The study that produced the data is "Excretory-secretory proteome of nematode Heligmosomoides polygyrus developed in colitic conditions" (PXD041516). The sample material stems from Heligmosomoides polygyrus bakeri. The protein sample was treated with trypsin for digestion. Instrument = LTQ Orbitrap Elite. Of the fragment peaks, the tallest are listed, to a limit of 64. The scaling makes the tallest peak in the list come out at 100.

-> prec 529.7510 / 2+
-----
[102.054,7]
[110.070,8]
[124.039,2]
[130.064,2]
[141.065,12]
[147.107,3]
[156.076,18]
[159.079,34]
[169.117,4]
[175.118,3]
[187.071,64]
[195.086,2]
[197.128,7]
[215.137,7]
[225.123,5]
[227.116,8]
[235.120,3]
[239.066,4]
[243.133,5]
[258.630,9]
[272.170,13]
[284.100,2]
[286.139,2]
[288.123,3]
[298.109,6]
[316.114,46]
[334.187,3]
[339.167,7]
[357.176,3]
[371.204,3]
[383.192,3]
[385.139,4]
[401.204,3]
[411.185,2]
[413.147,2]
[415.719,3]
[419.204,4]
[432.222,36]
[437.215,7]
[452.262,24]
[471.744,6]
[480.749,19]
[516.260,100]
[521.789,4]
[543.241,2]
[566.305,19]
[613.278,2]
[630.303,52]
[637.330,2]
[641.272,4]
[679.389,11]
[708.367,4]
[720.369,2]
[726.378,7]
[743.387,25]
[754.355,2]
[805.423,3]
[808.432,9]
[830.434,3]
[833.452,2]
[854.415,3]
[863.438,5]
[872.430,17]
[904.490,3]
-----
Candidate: GEELNPM[Oxidation]PR [99%]
Matched intensity: 69% | Bonds covered: 7 of 8 | Source protein: PHA domain (php-1, G3C8V5) | Residues: 188-196 | Neutral mass: 1057.487 Da
Ion assignments:
175.12	y1
272.17	y2
419.20	y3
516.26	y4
258.63	y4^2+
630.30	y5
743.39	y6
872.43	y7
187.07	b2
316.11	b3
543.24	b5
452.26	y4-64
566.31	y5-64
613.28	y5-17
679.39	y6-64
808.43	y7-64
854.42	y7-18
411.19	b4-18
159.08	a2
288.12	a3
215.14	EL-28 internal
225.12	EL-18 internal
243.13	EL internal
339.17	ELN-18 internal
357.18	ELN internal
102.05	Imm-E